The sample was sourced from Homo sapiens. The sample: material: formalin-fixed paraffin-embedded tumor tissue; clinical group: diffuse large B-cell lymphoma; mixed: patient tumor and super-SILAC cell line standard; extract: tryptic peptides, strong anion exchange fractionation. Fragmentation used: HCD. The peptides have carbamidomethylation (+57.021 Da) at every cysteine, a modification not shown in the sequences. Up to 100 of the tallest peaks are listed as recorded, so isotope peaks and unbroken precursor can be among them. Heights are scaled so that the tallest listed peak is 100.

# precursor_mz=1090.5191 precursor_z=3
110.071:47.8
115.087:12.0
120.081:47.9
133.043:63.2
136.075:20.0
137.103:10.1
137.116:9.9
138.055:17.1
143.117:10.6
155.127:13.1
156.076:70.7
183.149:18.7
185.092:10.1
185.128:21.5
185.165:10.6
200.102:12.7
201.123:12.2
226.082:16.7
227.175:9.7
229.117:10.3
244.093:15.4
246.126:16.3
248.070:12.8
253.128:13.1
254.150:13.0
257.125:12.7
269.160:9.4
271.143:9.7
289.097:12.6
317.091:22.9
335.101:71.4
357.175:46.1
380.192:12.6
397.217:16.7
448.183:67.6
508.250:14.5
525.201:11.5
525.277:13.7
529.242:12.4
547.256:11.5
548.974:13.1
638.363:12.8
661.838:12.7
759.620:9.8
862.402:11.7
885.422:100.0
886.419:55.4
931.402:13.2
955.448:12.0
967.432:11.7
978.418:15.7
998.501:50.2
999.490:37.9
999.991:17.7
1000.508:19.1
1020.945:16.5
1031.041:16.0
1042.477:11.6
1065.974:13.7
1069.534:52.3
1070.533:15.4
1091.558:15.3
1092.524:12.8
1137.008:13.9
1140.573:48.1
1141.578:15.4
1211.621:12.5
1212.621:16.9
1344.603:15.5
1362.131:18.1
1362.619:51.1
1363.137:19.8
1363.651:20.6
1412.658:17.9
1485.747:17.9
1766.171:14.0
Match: SSCLVGCAITQDHSDSLVQAAAISCLQQLH
Match probability: 90%
Could also be: none close
Formula: C134H221N41O48S3; Theoretical neutral mass: 3268.5275 Da; Precursor mass error: +2.4 ppm; Bond coverage: 13 of 29; Organism: Homo sapiens; Neutral mass: 3268.535 Da; Order taken from the database: S1-C3, G6-Q19, S24-C25
Peak assignments:
ion	m/z
H immonium	110.071
C(cam) immonium	133.043
y1	156.076
internal AI	185.128
internal QA	200.102
internal SL	201.123
internal QD	244.093
internal SC	248.070
internal QQ	257.125
y2	269.160
internal GCA	289.097
b3-H2O	317.091
b3	335.101
y3-NH3	380.192
y3	397.217
b4	448.183
y4-NH3	508.250
y4	525.277
b5-H2O	529.242
b5	547.256
y5	638.363
y12-NH3++	661.838
y7	885.422
y7 iso1	886.419
y8	998.501
b19-H2O++	1020.945
y9	1069.534
y9 iso1	1070.533
y10	1140.573
y10 iso1	1141.578
y11	1211.621
y11 iso1	1212.621
y25++	1362.131